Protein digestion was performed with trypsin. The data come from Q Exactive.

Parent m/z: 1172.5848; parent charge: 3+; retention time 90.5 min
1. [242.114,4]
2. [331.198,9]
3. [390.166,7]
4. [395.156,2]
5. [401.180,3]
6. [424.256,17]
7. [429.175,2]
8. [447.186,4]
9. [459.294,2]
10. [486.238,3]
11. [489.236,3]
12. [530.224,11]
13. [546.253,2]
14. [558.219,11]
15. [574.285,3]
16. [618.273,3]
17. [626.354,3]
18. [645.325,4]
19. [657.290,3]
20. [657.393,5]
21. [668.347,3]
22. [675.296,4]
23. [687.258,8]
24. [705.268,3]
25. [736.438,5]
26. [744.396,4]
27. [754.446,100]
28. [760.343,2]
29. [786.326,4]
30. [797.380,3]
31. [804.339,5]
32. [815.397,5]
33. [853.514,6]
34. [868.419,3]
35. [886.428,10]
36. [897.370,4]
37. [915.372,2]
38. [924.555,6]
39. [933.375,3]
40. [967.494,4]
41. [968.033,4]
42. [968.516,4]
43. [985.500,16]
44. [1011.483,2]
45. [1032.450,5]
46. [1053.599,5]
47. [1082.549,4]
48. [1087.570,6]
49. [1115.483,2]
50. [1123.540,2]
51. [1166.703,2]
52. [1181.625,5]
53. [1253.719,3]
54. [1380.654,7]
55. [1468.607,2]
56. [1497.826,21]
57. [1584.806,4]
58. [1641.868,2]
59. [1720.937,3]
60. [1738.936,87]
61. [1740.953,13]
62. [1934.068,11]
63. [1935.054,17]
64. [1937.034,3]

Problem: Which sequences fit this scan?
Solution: EEGPYEVEVTYDGIPVPGSPFSLEAVPPTKPSK 0.99

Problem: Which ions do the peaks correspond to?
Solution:
- 242.114: int PGS
- 331.198: y3+
- 390.166: int PYE
- 395.156: b4-H2O+
- 424.256: int PPTK
- 447.186: int EGPY
- 459.294: y4+
- 486.238: int PGSPF
- 489.236: int PYEV
- 558.219: b5-H2O+
- 574.285: int PFSLE
- 618.273: int PYEVE
- 645.325: int PFSLEA
- 657.393: y6+
- 687.258: b6-H2O+
- 705.268: b6+
- 736.438: y7-H2O+
- 754.446: y7+
- 786.326: b7-H2O+
- 804.339: b7+
- 853.514: y8+
- 915.372: b8-H2O+
- 924.555: y9+
- 933.375: b8+
- 968.033: y19++
- 1032.450: b9+
- 1053.599: y10+
- 1115.483: b10-H2O+
- 1253.719: y12+
- 1468.607: b13+
- 1497.826: y14+
- 1641.868: y16+
- 1720.937: y17-H2O+
- 1738.936: y17+
- 1935.054: y19+